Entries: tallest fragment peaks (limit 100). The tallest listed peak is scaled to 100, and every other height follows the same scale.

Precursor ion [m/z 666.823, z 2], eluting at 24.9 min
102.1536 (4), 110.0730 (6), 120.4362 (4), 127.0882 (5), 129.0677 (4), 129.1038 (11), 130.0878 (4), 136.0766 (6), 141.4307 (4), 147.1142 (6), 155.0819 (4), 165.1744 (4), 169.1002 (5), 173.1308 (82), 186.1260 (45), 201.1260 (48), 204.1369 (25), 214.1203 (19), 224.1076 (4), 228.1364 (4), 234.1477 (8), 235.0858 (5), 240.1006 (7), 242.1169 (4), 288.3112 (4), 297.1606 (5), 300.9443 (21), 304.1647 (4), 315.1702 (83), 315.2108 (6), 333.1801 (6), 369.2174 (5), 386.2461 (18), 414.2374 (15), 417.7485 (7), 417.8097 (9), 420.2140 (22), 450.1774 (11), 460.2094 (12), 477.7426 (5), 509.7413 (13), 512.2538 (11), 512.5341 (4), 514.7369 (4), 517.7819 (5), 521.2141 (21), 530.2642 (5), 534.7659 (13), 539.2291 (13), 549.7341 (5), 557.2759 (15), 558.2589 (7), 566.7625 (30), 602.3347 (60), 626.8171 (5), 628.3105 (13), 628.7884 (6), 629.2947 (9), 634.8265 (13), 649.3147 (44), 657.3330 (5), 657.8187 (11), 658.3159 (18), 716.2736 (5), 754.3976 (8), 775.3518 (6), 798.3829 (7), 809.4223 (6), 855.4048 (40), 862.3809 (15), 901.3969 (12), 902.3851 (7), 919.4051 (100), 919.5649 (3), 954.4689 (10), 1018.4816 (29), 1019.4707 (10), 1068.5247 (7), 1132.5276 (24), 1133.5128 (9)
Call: SLNVGSM[Oxidation]AHSEGK 0.99
Formula: C53H89N17O21S
Theoretical neutral mass: 1331.6140 Da
Intensity explained: 68%
Bonds covered: 11 of 12
Order taken from the database: S1-L2
What each peak is:
m/z 110.0730: immonium H
m/z 129.1038: y1-H2O
m/z 130.0878: y1-NH3
m/z 147.1142: y1
m/z 173.1308: a2
m/z 186.1260: y2-H2O
m/z 201.1260: b2
m/z 204.1369: y2
m/z 214.1203: internal NV
m/z 228.1364: internal LN
m/z 297.1606: b3-H2O
m/z 315.1702: b3
m/z 333.1801: y3
m/z 386.2461: a4
m/z 414.2374: b4
m/z 420.2140: y4
m/z 460.2094: y9 2+
m/z 477.7426: y10-CH4SO 2+
m/z 509.7413: y10 2+
m/z 534.7659: y11-CH4SO 2+
m/z 557.2759: y5
m/z 558.2589: y11-NH3 2+
m/z 566.7625: y11 2+
m/z 628.3105: y6
m/z 634.8265: precursor-CH4SO 2+
m/z 657.8187: precursor-H2O 2+
m/z 658.3159: precursor-NH3 2+
m/z 775.3518: y7
m/z 798.3829: y8-CH4SO
m/z 855.4048: y9-CH4SO
m/z 862.3809: y8
m/z 901.3969: y9-H2O
m/z 902.3851: y9-NH3
m/z 919.4051: y9
m/z 1018.4816: y10
m/z 1068.5247: y11-CH4SO
m/z 1132.5276: y11

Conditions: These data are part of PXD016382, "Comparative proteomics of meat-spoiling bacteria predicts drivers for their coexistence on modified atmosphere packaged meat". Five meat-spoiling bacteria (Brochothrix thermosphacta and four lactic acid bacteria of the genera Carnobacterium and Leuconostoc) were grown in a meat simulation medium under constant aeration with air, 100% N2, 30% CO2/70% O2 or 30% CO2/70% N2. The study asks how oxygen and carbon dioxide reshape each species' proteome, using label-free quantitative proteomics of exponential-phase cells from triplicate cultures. Conditions of this sample: material: bacterial cells; medium: meat simulation medium; time: exponential growth phase. Enzyme used for proteolysis: trypsin. Fragmentation by HCD; spectra measured on Q Exactive HF-X.